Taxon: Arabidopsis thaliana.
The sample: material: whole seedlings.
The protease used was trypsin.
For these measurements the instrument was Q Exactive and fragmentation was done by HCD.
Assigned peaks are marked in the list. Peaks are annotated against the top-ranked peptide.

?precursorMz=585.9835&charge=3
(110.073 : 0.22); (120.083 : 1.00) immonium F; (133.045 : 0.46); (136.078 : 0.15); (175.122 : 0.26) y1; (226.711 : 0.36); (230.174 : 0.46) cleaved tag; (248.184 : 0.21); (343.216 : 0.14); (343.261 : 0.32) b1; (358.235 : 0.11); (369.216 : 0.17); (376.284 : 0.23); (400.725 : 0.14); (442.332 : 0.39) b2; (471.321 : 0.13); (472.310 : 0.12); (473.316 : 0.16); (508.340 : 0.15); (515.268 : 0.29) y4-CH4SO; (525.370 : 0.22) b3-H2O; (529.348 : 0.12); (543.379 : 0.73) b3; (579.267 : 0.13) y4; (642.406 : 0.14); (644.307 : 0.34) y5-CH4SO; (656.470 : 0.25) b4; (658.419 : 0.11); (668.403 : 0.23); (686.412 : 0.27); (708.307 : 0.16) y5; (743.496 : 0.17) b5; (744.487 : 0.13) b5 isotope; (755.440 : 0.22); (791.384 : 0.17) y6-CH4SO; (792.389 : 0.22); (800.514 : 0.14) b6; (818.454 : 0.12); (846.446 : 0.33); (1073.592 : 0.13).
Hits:
* (tmt)-LVTLSGTFEEQM(ox)R: 99%
Modifications: a TMT 6/10/11-plex tag on the N-terminus and oxidation on M12; Elemental formula: C73[13C]4H127N18[15N]O25S; Calculated monoisotopic mass: 1754.9076 Da; Bonds covered: 9 of 12; Neutral mass: 1754.929 Da; Order not fixed by the main ion series: T7-F8, E10-M12